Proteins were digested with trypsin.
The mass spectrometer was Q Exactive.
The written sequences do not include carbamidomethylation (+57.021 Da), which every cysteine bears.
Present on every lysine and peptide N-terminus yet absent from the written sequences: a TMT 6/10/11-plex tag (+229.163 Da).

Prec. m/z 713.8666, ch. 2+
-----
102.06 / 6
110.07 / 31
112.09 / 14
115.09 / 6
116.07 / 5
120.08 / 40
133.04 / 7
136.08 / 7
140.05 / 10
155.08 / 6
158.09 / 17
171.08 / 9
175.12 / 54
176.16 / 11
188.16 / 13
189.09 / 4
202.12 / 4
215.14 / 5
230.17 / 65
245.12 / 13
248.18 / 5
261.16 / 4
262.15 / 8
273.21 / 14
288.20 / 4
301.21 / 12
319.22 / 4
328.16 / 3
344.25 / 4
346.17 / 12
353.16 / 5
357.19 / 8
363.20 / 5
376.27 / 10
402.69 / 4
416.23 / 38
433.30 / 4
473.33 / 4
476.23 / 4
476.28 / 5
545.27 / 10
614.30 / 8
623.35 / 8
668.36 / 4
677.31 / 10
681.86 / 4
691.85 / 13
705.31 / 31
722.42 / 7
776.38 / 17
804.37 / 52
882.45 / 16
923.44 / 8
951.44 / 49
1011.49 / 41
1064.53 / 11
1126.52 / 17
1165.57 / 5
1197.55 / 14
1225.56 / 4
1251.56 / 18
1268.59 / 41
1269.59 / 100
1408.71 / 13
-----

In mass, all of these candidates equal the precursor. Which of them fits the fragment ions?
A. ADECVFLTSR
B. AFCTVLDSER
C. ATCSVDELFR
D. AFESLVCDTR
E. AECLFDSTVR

A, ADECVFLTSR. In terms of matched b and y ions, the counts are 17 for A, 3 for B, 3 for C, 3 for D and 3 for E.

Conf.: secure
Fragment matches:
- 230.17: whole tag
- 175.12: y1
- 804.37: b5
- 951.44: b6
- 1011.49: y8
- 120.08: Imm-F
- 416.23: b2
- 705.31: b4
- 1126.52: y9
- 158.09: y1-NH3
- 776.38: a5
- 882.45: y7
- 112.09: Imm-R-NH3
- 273.21: a1
- 245.12: y2-NH3
- 301.21: b1
- 346.17: y3-NH3
- 1064.53: b7
- 545.27: b3
- 677.31: a4
- 171.08: int TS-H2O
- 623.35: y5
- 262.15: y2
- 923.44: a6
- 133.04: Imm-C(cam)
- 722.42: y6
- 102.06: Imm-E
- 215.14: int LT
- 476.28: y4
- 1165.57: b8
- 363.20: y3
- 189.09: int TS
- 261.16: int FL